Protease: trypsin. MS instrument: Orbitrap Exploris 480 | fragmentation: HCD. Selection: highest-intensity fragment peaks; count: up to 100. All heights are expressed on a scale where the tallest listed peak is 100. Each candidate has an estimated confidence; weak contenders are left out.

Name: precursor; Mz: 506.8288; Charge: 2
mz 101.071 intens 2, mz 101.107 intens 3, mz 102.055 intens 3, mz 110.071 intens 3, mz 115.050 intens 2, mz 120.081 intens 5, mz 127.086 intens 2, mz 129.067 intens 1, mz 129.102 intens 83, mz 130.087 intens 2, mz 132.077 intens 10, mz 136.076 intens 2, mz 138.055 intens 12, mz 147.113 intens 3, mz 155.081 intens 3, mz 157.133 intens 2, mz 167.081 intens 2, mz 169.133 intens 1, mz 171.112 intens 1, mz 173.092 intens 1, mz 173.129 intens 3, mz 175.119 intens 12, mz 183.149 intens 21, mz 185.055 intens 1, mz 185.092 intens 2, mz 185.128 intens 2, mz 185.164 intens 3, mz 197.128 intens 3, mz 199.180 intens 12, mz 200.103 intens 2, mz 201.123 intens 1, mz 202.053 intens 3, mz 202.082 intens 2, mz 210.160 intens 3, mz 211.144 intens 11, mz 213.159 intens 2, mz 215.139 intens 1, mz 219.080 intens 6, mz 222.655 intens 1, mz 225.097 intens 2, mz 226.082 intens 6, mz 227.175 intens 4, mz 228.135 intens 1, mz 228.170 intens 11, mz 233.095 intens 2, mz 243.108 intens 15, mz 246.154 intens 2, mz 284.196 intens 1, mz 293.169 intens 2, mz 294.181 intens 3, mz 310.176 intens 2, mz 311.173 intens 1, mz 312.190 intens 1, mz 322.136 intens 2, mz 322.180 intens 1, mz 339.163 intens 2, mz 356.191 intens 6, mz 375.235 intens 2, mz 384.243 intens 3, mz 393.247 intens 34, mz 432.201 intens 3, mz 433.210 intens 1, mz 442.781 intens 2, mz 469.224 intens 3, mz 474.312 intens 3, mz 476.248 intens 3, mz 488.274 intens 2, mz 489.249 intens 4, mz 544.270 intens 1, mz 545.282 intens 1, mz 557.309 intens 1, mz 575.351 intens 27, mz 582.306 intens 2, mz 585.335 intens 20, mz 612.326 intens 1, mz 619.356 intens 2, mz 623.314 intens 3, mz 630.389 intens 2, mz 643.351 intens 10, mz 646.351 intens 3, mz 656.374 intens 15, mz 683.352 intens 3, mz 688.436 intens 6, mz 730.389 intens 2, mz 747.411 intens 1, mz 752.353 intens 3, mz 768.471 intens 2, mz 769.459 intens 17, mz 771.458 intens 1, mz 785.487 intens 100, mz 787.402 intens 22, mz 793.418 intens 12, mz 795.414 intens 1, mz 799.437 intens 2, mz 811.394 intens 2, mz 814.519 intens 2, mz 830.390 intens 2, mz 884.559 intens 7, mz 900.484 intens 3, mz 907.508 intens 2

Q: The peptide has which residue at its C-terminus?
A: Arginine, i.e. R.

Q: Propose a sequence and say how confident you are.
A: KVPITVLSR (99%)

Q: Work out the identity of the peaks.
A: 785.487: y7; 393.247: y7(2+); 575.351: y5; 175.119: y1; 228.170: b2; 211.144: b2-NH3; 884.559: y8; 688.436: y6; 101.107: a1; 384.243: y7-H2O(2+); 294.181: internal-PIT-H2O; 210.160: b2-H2O; 442.781: y8(2+); 375.235: y3; 312.190: internal-PIT
Probably mixed in: NQLAPLAER (2+), giving 243.108: b2; 356.191: b3; 585.335: y5; 656.374: y6; 769.459: y7